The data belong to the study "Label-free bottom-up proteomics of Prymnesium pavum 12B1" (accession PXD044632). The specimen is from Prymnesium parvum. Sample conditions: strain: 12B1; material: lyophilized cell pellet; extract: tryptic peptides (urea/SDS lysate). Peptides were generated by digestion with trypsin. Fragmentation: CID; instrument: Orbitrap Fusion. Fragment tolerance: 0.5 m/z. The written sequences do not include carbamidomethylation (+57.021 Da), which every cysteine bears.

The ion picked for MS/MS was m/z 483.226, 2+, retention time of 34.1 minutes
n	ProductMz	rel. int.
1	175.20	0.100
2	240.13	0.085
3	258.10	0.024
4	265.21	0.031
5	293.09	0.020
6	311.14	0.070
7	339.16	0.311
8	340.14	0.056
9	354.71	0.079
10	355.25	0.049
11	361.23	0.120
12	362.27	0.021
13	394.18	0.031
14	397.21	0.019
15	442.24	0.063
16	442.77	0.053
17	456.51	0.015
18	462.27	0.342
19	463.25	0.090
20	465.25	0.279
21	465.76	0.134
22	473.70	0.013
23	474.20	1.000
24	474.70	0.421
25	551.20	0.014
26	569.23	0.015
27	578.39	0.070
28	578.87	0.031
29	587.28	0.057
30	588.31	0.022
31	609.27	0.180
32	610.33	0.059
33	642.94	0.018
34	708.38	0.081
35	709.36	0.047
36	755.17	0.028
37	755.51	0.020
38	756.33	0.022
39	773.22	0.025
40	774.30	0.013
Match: EQVM[Oxidation]TWR (prob. 0.99)
Elemental formula: C41H64N12O13S
Share of listed intensity explained: 63%
Bonds covered: 5 of 6
Measured neutral mass: 964.437 Da
Residues the ladder does not order: E1-Q2
Ion assignments:
- y1, 175.20
- y2, 361.23
- y3, 462.27
- y4, 609.27
- y5, 708.38
- y5^2+, 354.71
- b2, 258.10
- b2-18, 240.13
- b3-18, 339.16
- b5-18, 587.28
- parent-18^2+, 474.20
- y2 13C, 362.27
- y3 13C, 463.25
- y4 13C, 610.33
- y5 13C, 709.36